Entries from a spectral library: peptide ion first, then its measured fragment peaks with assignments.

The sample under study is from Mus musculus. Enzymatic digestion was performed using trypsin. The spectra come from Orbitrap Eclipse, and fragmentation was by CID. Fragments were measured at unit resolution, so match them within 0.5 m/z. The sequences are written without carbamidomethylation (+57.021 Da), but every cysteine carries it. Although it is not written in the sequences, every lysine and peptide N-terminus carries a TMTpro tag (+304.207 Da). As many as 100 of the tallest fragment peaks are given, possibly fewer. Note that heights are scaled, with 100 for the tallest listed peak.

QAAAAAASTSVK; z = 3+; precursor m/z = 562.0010
550.09 [100%] (y2);
608.39 [84%] (b11-H2O²⁺);
451.37 [59%] (y1);
515.50 [29%] (b9-H2O²⁺);
617.26 [17%] (b11²⁺ or y11-H2O²⁺);
430.39 [15%] (b7²⁺);
491.18 [15%];
506.32 [14%];
534.23 [11%];
567.76 [11%] (b10²⁺);
473.65 [10%] (b8²⁺);
547.46 [8%];
450.50 [8%];
544.53 [8%];
637.24 [7%] (y3);
395.08 [6%];
609.36 [5%];
532.79 [4%];
543.59 [4%];
551.22 [4%] (y2+i);
523.98 [3%];
695.24 [3%];
638.54 [3%];
359.14 [3%];
541.60 [3%];
330.19 [3%];
539.89 [3%];
464.71 [3%] (b8-H2O²⁺);
369.81 [3%] (y4²⁺);
452.33 [3%] (y1+i);
548.90 [3%];
516.47 [3%];
537.75 [3%];
520.00 [2%] (y8²⁺);
513.09 [2%];
589.35 [2%];
618.17 [2%];
230.16 [2%];
552.71 [2%];
376.28 [2%];
498.40 [2%];
702.01 [2%];
545.48 [2%];
553.33 [2%];
619.12 [2%];
522.25 [2%];
717.17 [2%] (b5);
788.12 [2%];
505.36 [2%];
628.46 [2%];
540.98 [2%];
495.92 [2%];
531.32 [2%];
757.95 [2%];
739.18 [2%];
825.34 [2%];
780.49 [2%];
492.26 [2%];
458.44 [2%];
616.36 [2%];
497.14 [1%];
477.59 [1%];
599.61 [1%];
548.26 [1%];
636.39 [1%];
424.40 [1%];
554.76 [1%];
681.63 [1%];
946.23 [1%];
968.51 [1%];
305.21 [1%];
646.05 [1%];
831.13 [1%];
996.51 [1%];
580.50 [1%];
752.23 [1%];
208.85 [1%];
572.48 [1%];
453.44 [1%];
1358.63 [1%];
859.24 [1%];
518.15 [1%];
947.59 [1%];
530.31 [1%];
535.50 [1%];
758.65 [1%];
250.01 [1%]
Match confidence: 99%

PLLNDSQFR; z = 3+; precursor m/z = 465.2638
515.38 [100%] (b2);
383.85 [65%] (y6²⁺);
628.45 [64%] (b3);
453.59 [55%];
766.34 [45%] (y6);
375.00 [44%];
429.47 [44%] (b5²⁺);
314.83 [43%];
652.42 [41%] (y5);
537.22 [40%] (y4 or b7²⁺);
371.78 [39%] (b4²⁺);
749.13 [34%];
440.42 [27%] (y7²⁺);
392.17 [24%];
459.39 [20%] (precursor-H2O³⁺);
619.60 [20%];
450.30 [20%] (y3);
620.69 [20%];
456.28 [19%];
431.71 [19%];
447.42 [18%];
514.25 [18%];
516.53 [17%] (b2+i);
424.67 [16%];
401.23 [16%];
323.19 [15%];
382.72 [14%];
296.86 [13%];
633.59 [13%];
451.43 [13%];
645.61 [12%];
322.27 [12%] (y2);
601.83 [12%];
880.49 [11%];
767.57 [10%];
618.43 [10%];
527.88 [10%] (b7-H2O²⁺);
750.25 [9%];
610.33 [9%] (b8²⁺);
443.65 [9%];
432.80 [9%];
422.94 [8%];
538.26 [8%];
497.33 [8%];
547.04 [7%];
379.44 [7%];
305.28 [7%];
272.27 [7%];
230.07 [7%];
454.48 [7%];
175.15 [7%] (y1);
270.88 [7%];
629.56 [7%] (b3+i);
375.90 [7%];
437.47 [7%];
434.84 [6%];
444.54 [6%];
228.18 [6%];
345.91 [6%];
764.44 [6%];
452.36 [5%];
420.17 [5%];
449.14 [5%];
546.21 [5%];
653.99 [5%];
711.09 [5%];
187.73 [5%];
519.27 [5%];
299.89 [5%];
881.46 [5%];
862.39 [5%];
361.23 [5%];
473.07 [5%];
627.18 [5%];
448.31 [4%];
257.82 [4%];
421.47 [4%];
634.43 [4%];
499.76 [4%];
326.34 [4%];
508.30 [4%];
364.02 [4%];
684.64 [4%];
517.84 [4%];
415.97 [4%];
244.37 [4%];
616.56 [4%];
742.55 [4%] (b4);
669.18 [3%];
331.19 [3%];
381.58 [3%];
401.91 [3%];
611.08 [3%];
534.86 [3%];
343.06 [3%];
584.34 [3%];
166.06 [3%];
583.49 [3%];
384.54 [3%];
419.21 [3%]
Match confidence: 99%

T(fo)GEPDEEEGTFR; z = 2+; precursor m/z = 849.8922
1079.56 [100%] (y9);
620.37 [65%] (b3);
867.22 [62%] (y7);
480.20 [59%] (y4);
1538.65 [51%];
1540.21 [40%];
1265.62 [39%] (y11);
1542.47 [38%];
827.22 [38%];
1219.44 [36%] (b8);
738.05 [32%] (y6);
834.18 [31%];
1469.61 [28%];
817.62 [27%];
682.78 [23%];
1544.48 [23%];
1049.07 [20%];
958.39 [19%];
1091.36 [19%];
1065.03 [18%];
609.18 [18%] (y5);
1519.87 [17%];
841.39 [17%];
1478.38 [17%];
832.87 [17%];
1196.91 [17%];
888.77 [16%];
1568.36 [16%];
826.52 [15%];
323.01 [14%];
1062.59 [14%];
593.33 [14%];
1524.44 [13%] (b11);
632.44 [12%];
1104.72 [12%];
840.73 [12%] (precursor-H2O²⁺);
1016.91 [11%];
573.95 [11%];
1376.65 [11%];
554.21 [11%];
832.17 [11%] (b5);
1537.81 [11%];
1194.91 [11%];
1454.17 [10%];
1496.57 [10%] (a11);
1090.51 [10%] (b7);
434.11 [10%] (b1);
961.32 [10%] (b6);
1249.26 [9%];
1541.58 [9%];
1269.54 [8%];
688.36 [8%];
1497.75 [8%];
868.03 [7%] (y7+i);
1567.50 [7%];
1543.21 [7%];
965.65 [7%];
1506.25 [7%];
1527.90 [7%];
546.60 [6%];
304.34 [6%];
1026.53 [5%];
1284.23 [5%];
1359.61 [4%] (b10-H2O)
Match confidence: 90%

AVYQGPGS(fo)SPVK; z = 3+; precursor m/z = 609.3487
588.27 [100%];
567.38 [78%];
647.39 [62%] (y3);
502.38 [47%] (y7²⁺);
324.31 [37%] (y3²⁺);
451.27 [35%] (y1);
688.56 [27%] (b11²⁺);
489.31 [26%] (b7²⁺);
766.53 [26%] (b4);
823.39 [24%] (b5);
630.42 [20%] (y3-NH3);
530.74 [18%] (y8²⁺);
1179.56 [17%] (b9);
558.35 [17%];
594.08 [17%];
835.96 [14%];
523.91 [13%];
597.97 [13%];
367.68 [13%] (y4²⁺);
553.54 [13%];
531.67 [12%];
834.48 [11%];
665.40 [11%];
548.38 [10%];
582.27 [10%];
824.49 [9%] (b5+i);
518.19 [9%];
648.43 [9%] (y3+i);
734.41 [8%] (y4);
833.57 [8%];
679.55 [8%];
649.19 [8%];
835.20 [8%];
559.65 [8%];
760.61 [7%];
566.54 [7%];
646.78 [7%];
550.35 [7%] (y2);
639.26 [7%];
591.53 [7%];
546.82 [7%];
382.82 [6%];
759.53 [6%];
595.07 [6%];
475.27 [6%] (b2);
549.31 [6%];
393.47 [6%];
480.66 [6%];
1180.59 [6%] (b9+i);
558.98 [6%];
799.23 [6%];
412.74 [6%];
640.09 [5%];
452.31 [5%] (y1+i);
587.03 [5%];
832.57 [5%];
623.14 [5%];
580.38 [5%];
638.41 [5%] (b3);
590.69 [5%];
751.30 [5%];
1062.58 [4%];
498.86 [4%];
577.09 [4%];
758.78 [4%];
837.05 [4%];
849.52 [4%] (y5);
577.83 [4%];
1092.62 [4%] (b8);
603.49 [4%];
622.35 [4%];
664.08 [4%];
576.47 [4%];
551.59 [4%];
579.19 [4%];
461.16 [4%];
515.04 [3%];
602.89 [3%];
874.49 [3%];
721.41 [3%];
826.72 [3%];
476.48 [3%];
666.26 [3%];
673.56 [3%];
600.22 [3%];
589.93 [3%];
735.48 [3%] (y4+i);
1057.45 [3%];
532.93 [3%];
634.12 [3%];
593.08 [3%];
419.13 [3%];
668.46 [3%];
1058.40 [3%];
637.72 [3%];
1060.73 [3%];
641.22 [3%];
632.18 [3%];
1003.53 [3%] (y7);
631.47 [3%] (y3-NH3+i)
Match confidence: 90%